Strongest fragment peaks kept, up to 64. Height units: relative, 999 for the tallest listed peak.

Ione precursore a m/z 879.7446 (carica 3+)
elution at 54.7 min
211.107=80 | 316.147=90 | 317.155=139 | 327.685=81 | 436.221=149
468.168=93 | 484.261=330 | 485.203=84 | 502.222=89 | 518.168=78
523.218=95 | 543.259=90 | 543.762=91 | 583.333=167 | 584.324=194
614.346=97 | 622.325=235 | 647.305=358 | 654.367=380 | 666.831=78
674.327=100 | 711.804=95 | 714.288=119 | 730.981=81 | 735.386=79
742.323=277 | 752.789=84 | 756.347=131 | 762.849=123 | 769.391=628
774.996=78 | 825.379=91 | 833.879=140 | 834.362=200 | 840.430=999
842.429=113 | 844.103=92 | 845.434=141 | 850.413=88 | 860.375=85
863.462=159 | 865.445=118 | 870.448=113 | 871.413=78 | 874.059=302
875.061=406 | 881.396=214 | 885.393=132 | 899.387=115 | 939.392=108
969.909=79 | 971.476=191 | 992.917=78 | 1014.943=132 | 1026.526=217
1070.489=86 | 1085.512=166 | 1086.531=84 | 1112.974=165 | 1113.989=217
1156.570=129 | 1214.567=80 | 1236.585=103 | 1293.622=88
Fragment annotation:
m/z 484.261: y4
m/z 583.333: y5
m/z 654.367: y6
m/z 327.685: y6^2
m/z 769.391: y7
m/z 840.430: y8
m/z 971.476: y9
m/z 1085.512: y10
m/z 543.259: y10^2
m/z 1214.567: y11
m/z 1112.974: y21^2
m/z 833.879: b16^2
m/z 899.387: b17^2
m/z 874.059: precursor-NH3^3
m/z 543.762: y10^2+i
Candidate sequences:
1) ALIDPTHEGTAEGMENMADAVTHAR, probability 0.90
Chemical formula: C108H173N33O40S2
Calculated mass: 2636.1959 Da
Precursor error: +6.1 ppm
Explained intensity: 38%
Bonds covered: 9 of 24
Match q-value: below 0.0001
Cleavage: one end was not made by the enzyme

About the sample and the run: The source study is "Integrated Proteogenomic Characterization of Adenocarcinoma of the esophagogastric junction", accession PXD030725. Biological source: Homo sapiens. Conditions of this sample: material: esophagogastric junction tissue. Enzymatic digestion was performed using trypsin. Data acquired on autoflex.